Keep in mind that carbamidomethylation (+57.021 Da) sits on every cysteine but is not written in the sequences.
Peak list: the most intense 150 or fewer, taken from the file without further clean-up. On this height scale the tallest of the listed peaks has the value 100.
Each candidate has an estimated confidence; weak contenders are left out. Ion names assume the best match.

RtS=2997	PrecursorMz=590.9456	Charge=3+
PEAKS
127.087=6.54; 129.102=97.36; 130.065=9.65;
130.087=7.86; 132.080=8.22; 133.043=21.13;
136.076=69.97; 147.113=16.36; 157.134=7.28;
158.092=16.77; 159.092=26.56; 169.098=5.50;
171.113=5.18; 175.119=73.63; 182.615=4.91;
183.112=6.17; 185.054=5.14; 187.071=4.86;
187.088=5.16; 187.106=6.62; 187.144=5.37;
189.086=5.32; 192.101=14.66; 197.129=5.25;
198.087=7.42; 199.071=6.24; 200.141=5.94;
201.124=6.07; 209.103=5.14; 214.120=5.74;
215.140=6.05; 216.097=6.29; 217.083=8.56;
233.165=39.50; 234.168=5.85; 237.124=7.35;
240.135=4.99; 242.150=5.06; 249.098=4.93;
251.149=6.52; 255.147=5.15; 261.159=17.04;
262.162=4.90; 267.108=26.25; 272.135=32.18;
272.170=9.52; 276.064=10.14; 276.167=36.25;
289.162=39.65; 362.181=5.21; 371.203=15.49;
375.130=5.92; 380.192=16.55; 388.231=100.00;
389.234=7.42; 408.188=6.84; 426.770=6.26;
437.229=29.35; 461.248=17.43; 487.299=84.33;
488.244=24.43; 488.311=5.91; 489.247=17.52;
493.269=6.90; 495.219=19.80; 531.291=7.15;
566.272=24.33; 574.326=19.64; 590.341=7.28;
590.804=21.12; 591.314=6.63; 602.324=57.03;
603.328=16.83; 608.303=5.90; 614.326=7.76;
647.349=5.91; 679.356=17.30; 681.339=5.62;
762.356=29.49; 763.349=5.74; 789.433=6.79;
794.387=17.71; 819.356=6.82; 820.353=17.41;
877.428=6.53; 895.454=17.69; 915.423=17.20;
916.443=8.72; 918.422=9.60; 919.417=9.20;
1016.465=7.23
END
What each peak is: y1 +R (175.119); y2 +N (289.162); y3 +V (388.231); y4 +V (487.299); y5 +D (602.324); y6 +C (762.356); b3 +WLH (437.229); b4 +E (566.272); b5 +I (679.356); b6 +D (794.387); y1-NH3 (158.092); y2-NH3 (272.135); y3-NH3 (371.203); b7-H2O (877.428); int DT-CO (189.086); int TN-H2O (198.087); int DT-H2O (199.071); int VN (214.120); int TN (216.097); int DT (217.083); int HE-H2O (249.098); int LH (251.149); int HE (267.108); int CD (276.064); int LHE-H2O (362.181); int LHE (380.192); int HEID (495.219); Imm-C(cam) (133.043); Imm-W (159.092); y3 isotope (389.234); y5 isotope (603.328)
Match: WLHEIDTNCDVVNR - 99%
Elemental formula: C75H115N23O25S
Calculated mass: 1769.8155 Da
Precursor mass error: -0.3 ppm
Explained intensity: 50%
Backbone bonds with an ion: 10 of 13
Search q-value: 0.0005
Organism: Dreissena polymorpha

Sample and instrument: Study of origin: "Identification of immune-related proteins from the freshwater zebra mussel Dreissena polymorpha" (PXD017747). Biological source: Dreissena polymorpha. The sample was digested using trypsin. The spectra were recorded on Q Exactive HF.